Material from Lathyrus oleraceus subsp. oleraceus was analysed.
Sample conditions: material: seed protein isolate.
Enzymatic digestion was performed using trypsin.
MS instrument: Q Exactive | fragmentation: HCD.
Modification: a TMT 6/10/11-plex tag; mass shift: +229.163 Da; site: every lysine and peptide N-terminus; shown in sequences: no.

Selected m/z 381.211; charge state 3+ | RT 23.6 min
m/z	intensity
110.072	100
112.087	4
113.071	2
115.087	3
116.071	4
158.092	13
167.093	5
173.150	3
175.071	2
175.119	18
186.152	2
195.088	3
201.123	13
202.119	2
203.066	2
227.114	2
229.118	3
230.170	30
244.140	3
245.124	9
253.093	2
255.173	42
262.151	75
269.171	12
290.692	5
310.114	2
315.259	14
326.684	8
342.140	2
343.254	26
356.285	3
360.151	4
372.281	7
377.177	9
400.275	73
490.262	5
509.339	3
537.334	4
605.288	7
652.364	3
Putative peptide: LGHDIDSR, probability 99%
PTMs: only the fixed ones | Molecular formula: C45[13C]4H81N14[15N]O16 | Monoisotopic mass: 1140.6090 Da | Matched intensity: 87% | Protein match: Long chain acyl-CoA synthetase 8 (KIW84_053074, A0A9D4WRR2) | Taxon: Pisum sativum
Matched peaks:
110.072 → immonium H
112.087 → immonium R-NH3
158.092 → y1-NH3
167.093 → int GH-CO
175.071 → int DS-CO
175.119 → y1
195.088 → int GH
201.123 → int DI-CO
203.066 → int DS
229.118 → int DI
230.170 → whole tag
244.140 → y2-H2O
245.124 → y2-NH3
253.093 → int HD
262.151 → y2
269.171 → b3++
310.114 → int GHD
315.259 → a1
326.684 → b4++
343.254 → b1
360.151 → y3-NH3
372.281 → a2
377.177 → y3
400.275 → b2
490.262 → y4
509.339 → a3
537.334 → b3
605.288 → y5
652.364 → b4